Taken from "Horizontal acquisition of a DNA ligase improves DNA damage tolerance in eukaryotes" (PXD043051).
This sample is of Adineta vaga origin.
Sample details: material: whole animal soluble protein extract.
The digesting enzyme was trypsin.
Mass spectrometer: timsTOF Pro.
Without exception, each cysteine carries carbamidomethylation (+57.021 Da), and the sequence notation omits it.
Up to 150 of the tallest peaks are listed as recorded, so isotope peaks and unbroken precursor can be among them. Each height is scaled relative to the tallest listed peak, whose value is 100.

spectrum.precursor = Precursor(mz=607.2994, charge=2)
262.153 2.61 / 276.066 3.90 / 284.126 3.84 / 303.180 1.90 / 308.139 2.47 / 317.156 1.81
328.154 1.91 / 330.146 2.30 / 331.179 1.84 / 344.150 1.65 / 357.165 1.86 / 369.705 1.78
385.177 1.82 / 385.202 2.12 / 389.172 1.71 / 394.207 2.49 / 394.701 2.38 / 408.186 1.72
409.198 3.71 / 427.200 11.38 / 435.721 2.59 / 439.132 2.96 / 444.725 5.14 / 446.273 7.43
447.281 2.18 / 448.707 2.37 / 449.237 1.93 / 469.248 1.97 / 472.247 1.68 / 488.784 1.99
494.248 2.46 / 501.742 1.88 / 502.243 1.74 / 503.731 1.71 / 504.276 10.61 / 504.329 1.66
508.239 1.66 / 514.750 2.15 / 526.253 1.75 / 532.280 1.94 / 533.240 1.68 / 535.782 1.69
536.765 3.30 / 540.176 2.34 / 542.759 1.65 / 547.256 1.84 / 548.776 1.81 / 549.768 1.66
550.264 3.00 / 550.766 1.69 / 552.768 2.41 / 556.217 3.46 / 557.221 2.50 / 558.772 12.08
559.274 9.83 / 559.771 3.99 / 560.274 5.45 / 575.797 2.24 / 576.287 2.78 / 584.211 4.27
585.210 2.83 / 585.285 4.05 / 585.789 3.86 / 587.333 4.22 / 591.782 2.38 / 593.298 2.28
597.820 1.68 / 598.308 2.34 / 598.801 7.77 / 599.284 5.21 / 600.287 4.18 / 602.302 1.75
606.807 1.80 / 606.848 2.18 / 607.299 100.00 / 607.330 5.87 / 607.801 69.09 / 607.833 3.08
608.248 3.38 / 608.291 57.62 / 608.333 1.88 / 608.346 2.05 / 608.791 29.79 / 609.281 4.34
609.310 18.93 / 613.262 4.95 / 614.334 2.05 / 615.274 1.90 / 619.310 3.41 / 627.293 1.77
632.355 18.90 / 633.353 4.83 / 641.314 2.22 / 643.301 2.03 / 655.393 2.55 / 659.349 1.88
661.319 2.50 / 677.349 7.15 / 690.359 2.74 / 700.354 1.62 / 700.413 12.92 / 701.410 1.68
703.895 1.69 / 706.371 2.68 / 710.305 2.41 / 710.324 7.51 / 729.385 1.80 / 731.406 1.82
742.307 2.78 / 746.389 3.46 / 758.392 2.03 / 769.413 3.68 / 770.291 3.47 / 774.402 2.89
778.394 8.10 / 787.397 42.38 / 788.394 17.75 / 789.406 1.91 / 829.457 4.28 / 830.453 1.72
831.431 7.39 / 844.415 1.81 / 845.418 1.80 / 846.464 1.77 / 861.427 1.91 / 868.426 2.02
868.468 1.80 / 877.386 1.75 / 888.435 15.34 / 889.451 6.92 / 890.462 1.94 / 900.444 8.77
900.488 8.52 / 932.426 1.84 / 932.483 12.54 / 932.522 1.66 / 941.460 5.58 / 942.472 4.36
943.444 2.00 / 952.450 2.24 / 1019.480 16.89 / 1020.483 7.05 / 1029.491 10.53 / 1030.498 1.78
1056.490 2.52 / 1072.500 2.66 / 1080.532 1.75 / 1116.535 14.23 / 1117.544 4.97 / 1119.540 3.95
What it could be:
1) PPMTPADIESR [99%]
Mods: none; Error: +2.8 ppm; Bonds covered: 7 of 10; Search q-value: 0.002; Termini: one end was not made by the enzyme
Peak labels: 262.153 -> y2 | 284.126 -> int PAD | 308.139 -> b3-H2O | 330.146 -> int PMT | 385.202 -> y7-H2O^2 | 394.207 -> y7^2 | 409.198 -> b4-H2O | 427.200 -> b4 | 435.721 -> y8-H2O^2 | 444.725 -> y8^2 | 501.742 -> y9-NH3^2 | 502.243 -> y9-NH3^2 isotope | 504.276 -> y4 | 526.253 -> int PADIE | 549.768 -> y10-H2O^2 | 550.264 -> y10-NH3^2 | 550.766 -> y10-NH3^2 isotope | 558.772 -> y10^2 | 559.274 -> y10^2 isotope | 559.771 -> y10^2 2nd isotope | 560.274 -> y10^2 3rd isotope | 607.299 -> prec^2 | 607.801 -> prec^2 isotope | 613.262 -> int PMTPAD | 619.310 -> y5 | 710.324 -> b7 | 787.397 -> y7 | 788.394 -> y7 isotope | 888.435 -> y8 | 952.450 -> b9 | 1019.480 -> y9 | 1020.483 -> y9 isotope | 1116.535 -> y10 | 1117.544 -> y10 isotope